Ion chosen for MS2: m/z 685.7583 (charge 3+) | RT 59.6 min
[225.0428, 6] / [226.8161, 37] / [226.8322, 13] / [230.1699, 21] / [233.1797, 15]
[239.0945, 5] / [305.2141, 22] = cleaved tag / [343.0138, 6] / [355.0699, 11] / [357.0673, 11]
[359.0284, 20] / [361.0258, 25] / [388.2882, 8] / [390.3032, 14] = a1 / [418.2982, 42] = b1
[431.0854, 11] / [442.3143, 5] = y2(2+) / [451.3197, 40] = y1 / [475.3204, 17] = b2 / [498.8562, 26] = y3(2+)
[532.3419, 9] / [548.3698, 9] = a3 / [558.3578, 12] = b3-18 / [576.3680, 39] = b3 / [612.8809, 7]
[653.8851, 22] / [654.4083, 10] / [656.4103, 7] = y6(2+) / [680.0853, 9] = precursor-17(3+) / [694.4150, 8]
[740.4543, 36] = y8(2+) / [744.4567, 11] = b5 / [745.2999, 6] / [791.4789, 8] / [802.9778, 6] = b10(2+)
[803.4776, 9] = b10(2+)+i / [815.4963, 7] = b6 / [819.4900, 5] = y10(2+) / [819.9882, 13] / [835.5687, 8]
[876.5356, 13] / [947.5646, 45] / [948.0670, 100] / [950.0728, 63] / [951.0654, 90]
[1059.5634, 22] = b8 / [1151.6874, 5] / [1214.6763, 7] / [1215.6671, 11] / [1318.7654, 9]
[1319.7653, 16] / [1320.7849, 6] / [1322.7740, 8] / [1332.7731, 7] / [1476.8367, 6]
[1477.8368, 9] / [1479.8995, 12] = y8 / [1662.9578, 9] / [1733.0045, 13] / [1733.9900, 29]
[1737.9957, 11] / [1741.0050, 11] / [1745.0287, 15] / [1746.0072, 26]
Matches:
#1 [+304.2071]-LGTPAAEDLK[+304.2071]K[+304.2071], 99%
Modified residues: a TMTpro tag on the N-terminus, a TMTpro tag on K10 and a TMTpro tag on K11 | Formula: C74[13C]21H162N16[15N]6O26 | Theoretical neutral mass: 2054.2557 Da | Precursor mass error: -1.3 ppm | Cleavages seen: 8 of 10 | Order not shown by the fragments: P4-A5, E7-D8

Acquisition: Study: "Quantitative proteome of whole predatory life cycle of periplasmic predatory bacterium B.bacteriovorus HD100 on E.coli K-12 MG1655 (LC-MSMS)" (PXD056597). The biological source of the sample is Bdellovibrio bacteriovorus HD100. Conditions of this sample: strain: HD100 and K-12 MG1655; material: cell pellet; genotype: wild type; medium: Ca/HEPES buffer. Digestion was done with trypsin. MS/MS acquired on Orbitrap Fusion Lumos.